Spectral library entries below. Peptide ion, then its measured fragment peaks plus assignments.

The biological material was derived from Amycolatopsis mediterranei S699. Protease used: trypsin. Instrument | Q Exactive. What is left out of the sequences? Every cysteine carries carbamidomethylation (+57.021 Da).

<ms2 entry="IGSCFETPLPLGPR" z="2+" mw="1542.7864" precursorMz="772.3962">
<moz>120.081 136.076 143.118 159.076 171.113 175.119 181.097 183.075 187.072 200.103 227.101 286.140 313.187 391.199 539.329 633.319 641.325 730.365 746.413 749.466 755.435 756.448 850.513 919.527 974.496 979.553 980.569 981.535 982.536 1052.568 1053.573 1096.523 1115.645 1126.617 1132.581</moz>
<y>9 21 8 7 12 12 12 8 20 41 6 33 24 21 32 48 12 7 9 100 10 7 58 8 10 46 19 43 61 10 44 10 19 33 10</y>
<annotation>"immonium F" "" "a2+" "" "b2+" "y1+" "" "" "" "" "" "" "" "" "y5+" "" "" "" "" "y7+" "" "" "y8+" "" "" "y9+" "" "" "" "" "" "" "" "y10+" ""</annotation>
</ms2>
Match confidence: probable